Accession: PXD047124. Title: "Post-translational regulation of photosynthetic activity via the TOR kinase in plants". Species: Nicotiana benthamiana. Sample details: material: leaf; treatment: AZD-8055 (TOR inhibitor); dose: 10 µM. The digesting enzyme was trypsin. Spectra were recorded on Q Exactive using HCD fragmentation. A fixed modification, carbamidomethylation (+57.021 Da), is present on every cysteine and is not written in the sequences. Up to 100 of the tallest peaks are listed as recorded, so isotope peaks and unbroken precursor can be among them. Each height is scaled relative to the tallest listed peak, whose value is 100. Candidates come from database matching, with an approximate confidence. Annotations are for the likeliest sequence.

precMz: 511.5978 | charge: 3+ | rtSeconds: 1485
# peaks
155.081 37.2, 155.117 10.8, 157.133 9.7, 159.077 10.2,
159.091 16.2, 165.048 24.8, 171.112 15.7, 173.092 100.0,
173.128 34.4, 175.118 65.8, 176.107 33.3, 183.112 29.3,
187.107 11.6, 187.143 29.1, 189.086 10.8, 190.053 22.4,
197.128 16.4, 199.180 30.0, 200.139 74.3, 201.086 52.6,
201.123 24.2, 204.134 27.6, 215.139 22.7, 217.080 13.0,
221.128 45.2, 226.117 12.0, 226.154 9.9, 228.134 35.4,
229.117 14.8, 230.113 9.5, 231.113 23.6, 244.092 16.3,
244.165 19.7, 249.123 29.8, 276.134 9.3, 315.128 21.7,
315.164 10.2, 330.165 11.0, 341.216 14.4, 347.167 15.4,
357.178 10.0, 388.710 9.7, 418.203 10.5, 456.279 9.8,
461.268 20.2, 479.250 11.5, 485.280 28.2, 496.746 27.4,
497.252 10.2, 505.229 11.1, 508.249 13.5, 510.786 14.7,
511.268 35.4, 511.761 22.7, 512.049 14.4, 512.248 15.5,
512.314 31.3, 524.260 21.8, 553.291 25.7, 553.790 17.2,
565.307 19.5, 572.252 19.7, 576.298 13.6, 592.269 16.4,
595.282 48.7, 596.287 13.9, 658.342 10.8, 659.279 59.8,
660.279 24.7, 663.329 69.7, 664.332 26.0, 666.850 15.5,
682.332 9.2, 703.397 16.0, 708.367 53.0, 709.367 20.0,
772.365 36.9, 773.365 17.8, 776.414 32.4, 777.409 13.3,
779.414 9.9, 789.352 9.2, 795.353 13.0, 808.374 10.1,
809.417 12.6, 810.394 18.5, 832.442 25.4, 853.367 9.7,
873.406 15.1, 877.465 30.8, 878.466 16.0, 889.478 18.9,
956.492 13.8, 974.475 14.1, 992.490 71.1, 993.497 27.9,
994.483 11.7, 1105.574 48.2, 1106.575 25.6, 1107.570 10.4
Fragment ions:
m/z 173.09: a2
m/z 187.11: y2-NH3
m/z 201.09: b2
m/z 204.13: y2
m/z 315.13: b3
m/z 315.16: y3-H2O
m/z 330.17: LDT internal
m/z 341.22: NLL internal
m/z 357.18: ENL internal
m/z 388.71: y7 2+
m/z 461.27: y4
m/z 496.75: y9 2+
m/z 497.25: y9 2+ 13C
m/z 553.29: y10 2+
m/z 553.79: y10 2+ 13C
m/z 576.30: y5
m/z 658.34: y12-NH3 2+
m/z 663.33: y6
m/z 664.33: y6 13C
m/z 666.85: y12 2+
m/z 776.41: y7
m/z 877.47: y8
m/z 878.47: y8 13C
m/z 974.48: y9-H2O
m/z 992.49: y9
m/z 993.50: y9 13C
m/z 1105.57: y10
m/z 1106.58: y10 13C
m/z 1107.57: y10 13C2
Sequence: AENLLDTLSDKEGK (confidence 99%)
Modified residues: none; Error: -0.9 ppm; Share of listed intensity explained: 34%